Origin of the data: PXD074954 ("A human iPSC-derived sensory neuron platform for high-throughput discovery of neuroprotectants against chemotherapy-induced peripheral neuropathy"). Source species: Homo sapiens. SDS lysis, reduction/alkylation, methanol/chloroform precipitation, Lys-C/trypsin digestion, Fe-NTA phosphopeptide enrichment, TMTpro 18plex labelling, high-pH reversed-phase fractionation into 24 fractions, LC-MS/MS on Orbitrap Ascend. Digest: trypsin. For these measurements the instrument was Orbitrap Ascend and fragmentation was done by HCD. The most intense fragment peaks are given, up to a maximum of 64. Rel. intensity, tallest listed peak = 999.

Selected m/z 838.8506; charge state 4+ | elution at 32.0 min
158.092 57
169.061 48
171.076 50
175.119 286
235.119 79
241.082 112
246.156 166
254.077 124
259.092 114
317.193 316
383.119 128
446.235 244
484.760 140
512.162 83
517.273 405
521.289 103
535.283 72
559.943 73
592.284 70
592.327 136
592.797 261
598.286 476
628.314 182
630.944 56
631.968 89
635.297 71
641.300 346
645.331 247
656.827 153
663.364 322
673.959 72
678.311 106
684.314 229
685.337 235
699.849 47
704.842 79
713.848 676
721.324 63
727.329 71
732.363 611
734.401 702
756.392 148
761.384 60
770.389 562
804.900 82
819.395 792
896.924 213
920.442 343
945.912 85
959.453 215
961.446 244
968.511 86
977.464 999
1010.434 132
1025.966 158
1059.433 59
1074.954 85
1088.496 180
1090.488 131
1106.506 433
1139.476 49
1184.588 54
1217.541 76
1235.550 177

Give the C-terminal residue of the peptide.
Arginine, written R.

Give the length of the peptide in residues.
Residues: 30.

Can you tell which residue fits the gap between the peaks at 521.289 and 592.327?
The spacing comes out at 71.038. That corresponds to alanine (A), residue mass 71.037.

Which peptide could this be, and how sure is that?
(+304.21)-SEAAAPHTDAGGGLS(+79.97)S(+79.97)DEEEGTSSQAEAAR, firm, 99%

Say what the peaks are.
158.092 = y1-17, 175.119 = y1, 235.119 = int PH, 241.082 = int EE-18, 246.156 = y2, 259.092 = int EE, 317.193 = y3, 446.235 = y4, 484.760 = b7^2, 517.273 = y5, 521.289 = b2, 535.283 = b8^2, 592.327 = b3, 592.797 = b9^2, 628.314 = b10^2, 645.331 = y6, 656.827 = b11^2, 663.364 = b4, 685.337 = b12^2, 704.842 = b13-18^2, 713.848 = b13^2, 732.363 = y7, 734.401 = b5, 761.384 = b14-18^2, 770.389 = b14^2, 804.900 = b15-98^2, 819.395 = y8, 920.442 = y9, 945.912 = b17-98^2, 959.453 = y10-18, 968.511 = b7, 977.464 = y10, 1010.434 = b18-98^2, 1074.954 = b19-98^2, 1088.496 = y11-18, 1106.506 = y11, 1139.476 = b20-98^2, 1184.588 = b9, 1217.541 = y12-18, 1235.550 = y12

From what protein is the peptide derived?
DNA repair protein complementing XP-C cells (XPC, Q01831), residues 869 to 898.

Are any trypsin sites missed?
No site was missed.

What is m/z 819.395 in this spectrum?
For m/z 819.395, the assignment is y8: the last 8 residues (SSQAEAAR), charge 1+.

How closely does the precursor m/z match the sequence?
Theory gives m/z 838.8507; the error is then -0.2 ppm.